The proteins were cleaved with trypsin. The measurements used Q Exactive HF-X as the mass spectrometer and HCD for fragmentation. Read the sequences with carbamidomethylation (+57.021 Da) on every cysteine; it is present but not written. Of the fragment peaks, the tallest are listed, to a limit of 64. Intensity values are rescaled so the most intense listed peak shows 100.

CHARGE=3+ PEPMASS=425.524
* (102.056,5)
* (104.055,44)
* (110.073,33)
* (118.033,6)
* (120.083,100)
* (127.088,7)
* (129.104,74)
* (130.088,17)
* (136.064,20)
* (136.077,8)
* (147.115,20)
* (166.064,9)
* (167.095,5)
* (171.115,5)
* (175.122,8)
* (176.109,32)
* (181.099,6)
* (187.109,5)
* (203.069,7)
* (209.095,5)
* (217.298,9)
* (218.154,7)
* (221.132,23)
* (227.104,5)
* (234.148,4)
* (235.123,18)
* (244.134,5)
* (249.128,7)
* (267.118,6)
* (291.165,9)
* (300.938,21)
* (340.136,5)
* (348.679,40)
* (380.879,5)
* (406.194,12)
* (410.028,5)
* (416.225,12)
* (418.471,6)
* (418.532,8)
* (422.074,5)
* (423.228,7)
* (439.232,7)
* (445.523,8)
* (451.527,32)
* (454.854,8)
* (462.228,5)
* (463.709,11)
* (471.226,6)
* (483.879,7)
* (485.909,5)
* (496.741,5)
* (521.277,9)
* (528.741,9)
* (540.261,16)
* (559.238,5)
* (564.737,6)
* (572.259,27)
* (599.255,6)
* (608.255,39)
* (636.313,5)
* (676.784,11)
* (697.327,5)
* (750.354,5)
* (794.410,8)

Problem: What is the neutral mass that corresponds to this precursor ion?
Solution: With 1.00728 as the proton mass, (m/z − 1.00728) × 3 = 1273.550 Da.

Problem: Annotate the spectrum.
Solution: imm(E) at 102.06, imm(M) at 104.06, imm(F) at 120.08, y1-H2O at 129.10, y1-NH3 at 130.09, y1 at 147.12, y3 at 423.23, y7-H2O++ at 462.23, y7++ at 471.23, y8-CH4SO++ at 496.74, y8++ at 528.74, y9-CH4SO++ at 540.26, y9++ at 572.26, y6 at 794.41

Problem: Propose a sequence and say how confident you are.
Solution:
* MSDM(+15.99)NEKFEK (almost certain)